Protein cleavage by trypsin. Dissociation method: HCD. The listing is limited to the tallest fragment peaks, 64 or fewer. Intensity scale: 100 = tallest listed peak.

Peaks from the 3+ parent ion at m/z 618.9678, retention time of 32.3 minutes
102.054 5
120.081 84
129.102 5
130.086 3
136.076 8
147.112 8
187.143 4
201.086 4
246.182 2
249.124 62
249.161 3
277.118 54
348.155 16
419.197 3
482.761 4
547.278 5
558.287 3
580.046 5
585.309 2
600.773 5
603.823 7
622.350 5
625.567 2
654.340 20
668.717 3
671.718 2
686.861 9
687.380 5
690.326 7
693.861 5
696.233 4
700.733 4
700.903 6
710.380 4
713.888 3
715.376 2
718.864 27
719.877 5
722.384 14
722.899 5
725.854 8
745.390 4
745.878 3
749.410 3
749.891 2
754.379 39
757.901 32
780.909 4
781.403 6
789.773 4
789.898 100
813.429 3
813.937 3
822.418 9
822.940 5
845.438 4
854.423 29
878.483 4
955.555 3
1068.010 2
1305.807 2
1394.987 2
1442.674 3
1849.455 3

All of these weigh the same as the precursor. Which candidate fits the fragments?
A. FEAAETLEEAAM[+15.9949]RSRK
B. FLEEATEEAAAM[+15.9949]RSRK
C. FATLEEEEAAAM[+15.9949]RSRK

(A)

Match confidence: near certain
Labelled peaks: y14(2+) at 789.898; immonium F at 120.081; a2 at 249.124; b2 at 277.118; y13(2+) at 754.379; y14-CH4SO(2+) at 757.901; y15(2+) at 854.423; y12(2+) at 718.864; y11(2+) at 654.340; b3 at 348.155; y13-CH4SO(2+) at 722.384; y15-CH4SO(2+) at 822.418; y12-CH4SO(2+) at 686.861; y1 at 147.112; y10(2+) at 603.823; immonium E at 102.054; y1-H2O at 129.102; y9(2+) at 547.278; y8(2+) at 482.761; internal-EA at 201.086; y13-NH3(2+) at 745.878; b4 at 419.197; y1-NH3 at 130.086